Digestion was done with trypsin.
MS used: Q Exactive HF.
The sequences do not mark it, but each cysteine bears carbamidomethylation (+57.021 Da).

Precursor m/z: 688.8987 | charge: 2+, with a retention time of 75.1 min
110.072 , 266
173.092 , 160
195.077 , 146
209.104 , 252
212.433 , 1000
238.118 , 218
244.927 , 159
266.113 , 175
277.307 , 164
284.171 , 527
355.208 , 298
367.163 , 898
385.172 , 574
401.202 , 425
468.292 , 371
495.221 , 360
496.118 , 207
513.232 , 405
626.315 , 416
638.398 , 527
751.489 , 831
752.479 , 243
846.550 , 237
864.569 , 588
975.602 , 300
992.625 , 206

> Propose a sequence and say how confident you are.
[Gln->pyro-Glu]-QTATQLLK[Acetyl]LAHK (confident)

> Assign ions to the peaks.
284.171	y2
355.208	y3
468.292	y4
638.398	y5
751.489	y6
864.569	y7
992.625	y8
385.172	b4
513.232	b5
626.315	b6
975.602	y8-NH3
195.077	b2-H2O
266.113	b3-H2O
367.163	b4-H2O
495.221	b5-H2O
173.092	internal TA
209.104	internal AH
110.072	Imm-H

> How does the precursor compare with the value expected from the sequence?
theoretical_mz=688.8985; error=+0.4 ppm.